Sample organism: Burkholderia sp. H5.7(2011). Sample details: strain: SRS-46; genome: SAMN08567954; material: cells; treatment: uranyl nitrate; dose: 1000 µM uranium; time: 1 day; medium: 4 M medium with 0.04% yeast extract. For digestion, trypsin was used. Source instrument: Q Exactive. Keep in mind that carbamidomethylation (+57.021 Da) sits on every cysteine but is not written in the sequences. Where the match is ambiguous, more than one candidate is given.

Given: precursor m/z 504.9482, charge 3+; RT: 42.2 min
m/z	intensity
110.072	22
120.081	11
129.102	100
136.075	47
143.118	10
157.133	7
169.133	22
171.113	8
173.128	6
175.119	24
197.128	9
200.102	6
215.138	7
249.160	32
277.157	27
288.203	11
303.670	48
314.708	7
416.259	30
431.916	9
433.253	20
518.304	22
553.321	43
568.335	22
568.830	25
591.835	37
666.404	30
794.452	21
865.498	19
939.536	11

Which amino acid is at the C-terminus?
Residue: arginine (R).

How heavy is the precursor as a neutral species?
That works out to 1511.823 Da: (m/z − 1.00728) × 3.

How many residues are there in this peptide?
13 residues.

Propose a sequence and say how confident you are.
SDKFGLAQLHQLR
Posterior probability: 0.99
Also possible: nothing close

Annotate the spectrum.
553.321 [y4]; 591.835 [y10++]; 416.259 [y3]; 666.404 [y5]; 175.119 [y1]; 518.304 [y9++]; 110.072 [immonium H]; 794.452 [y6]; 433.253 [y7++]; 865.498 [y7]; 120.081 [immonium F]; 288.203 [y2]; 143.118 [int GL-CO]; 171.113 [int GL]; 200.102 [int AQ]

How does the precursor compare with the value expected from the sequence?
A theoretical m/z of 504.9476 puts the error at +1.3 ppm.